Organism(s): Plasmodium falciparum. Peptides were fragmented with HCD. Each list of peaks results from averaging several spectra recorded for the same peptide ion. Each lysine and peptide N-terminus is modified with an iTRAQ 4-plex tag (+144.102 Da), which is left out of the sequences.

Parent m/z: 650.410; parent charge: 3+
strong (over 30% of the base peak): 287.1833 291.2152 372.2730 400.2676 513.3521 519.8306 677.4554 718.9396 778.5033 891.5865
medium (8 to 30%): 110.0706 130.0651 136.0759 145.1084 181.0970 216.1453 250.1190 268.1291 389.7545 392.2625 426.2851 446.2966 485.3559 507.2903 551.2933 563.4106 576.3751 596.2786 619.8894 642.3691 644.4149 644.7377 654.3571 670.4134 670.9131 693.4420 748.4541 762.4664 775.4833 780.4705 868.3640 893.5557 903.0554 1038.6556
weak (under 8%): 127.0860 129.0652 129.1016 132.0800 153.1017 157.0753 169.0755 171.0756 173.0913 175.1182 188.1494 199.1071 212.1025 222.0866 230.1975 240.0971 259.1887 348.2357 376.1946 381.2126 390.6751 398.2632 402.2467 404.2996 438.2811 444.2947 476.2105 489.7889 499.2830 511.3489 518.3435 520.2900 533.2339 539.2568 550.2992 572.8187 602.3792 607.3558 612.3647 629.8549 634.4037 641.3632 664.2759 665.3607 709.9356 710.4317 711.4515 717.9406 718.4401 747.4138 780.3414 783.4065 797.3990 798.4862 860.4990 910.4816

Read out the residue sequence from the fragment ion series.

The 3+ precursor at m/z 650.410 corresponds to a neutral mass of 1948.208 Da.

Stepping through the y ions from the C-terminus, beginning from water plus a proton (19.018):
y1 291.2152: +272.1974 = K(+144.10)
y2 563.4106: +272.1954 = K(+144.10)
y3 677.4554: +114.0448 = N
y4 778.5033: +101.0479 = T
y5 891.5865: +113.0832 = L/I
y6 1038.6556: +147.0691 = F
What remains between the final y ion and the whole peptide (MH+)? 910.56 = an unassigned stretch

Beginning at a proton (1.007), read the b ions from the N-terminus:
b1 216.1453: +215.1380 = A with the terminal +144.10
b2 287.1833: +71.0380 = A
b3 400.2676: +113.0843 = L/I
b4 513.3521: +113.0845 = L/I
b6 711.4515: +198.0994 = a gap that fits P + T (order open)
b7 798.4862: +87.0347 = S

The complement of y 1038.6556 lies 113.08 from b 798.4862: L/I

That gives AALL{198.0994}SLFLTNKK; these steps do not settle the rest. Mass does not tell L from I, so L stands for either.

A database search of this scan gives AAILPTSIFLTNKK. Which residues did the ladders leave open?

198.0994 = PT (calculated 198.100)
Calculated mass 1948.209 Da; observed 1948.208 Da.

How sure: confident, 99%
Annotation: 145.1084 cleaved tag, 181.0970 internal-PT-H2O, 188.1494 a1, 199.1071 internal-PT, 216.1453 b1, 259.1887 a2, 287.1833 b2, 291.2152 y1, 372.2730 a3, 389.7545 y4²⁺, 400.2676 b3, 446.2966 y5²⁺, 485.3559 a4, 513.3521 b4, 519.8306 y6²⁺, 563.4106 y2, 576.3751 y7²⁺, 619.8894 y8²⁺, 644.7377 precursor-NH3³⁺, 670.4134 y9²⁺, 670.9131 y9²⁺ 13C, 677.4554 y3, 693.4420 b6-H2O, 709.9356 y10-H2O²⁺, 710.4317 y10-NH3²⁺, 711.4515 b6, 718.9396 y10²⁺, 775.4833 y11²⁺, 778.5033 y4, 780.4705 b7-H2O, 798.4862 b7, 891.5865 y5, 893.5557 b8-H2O, 1038.6556 y6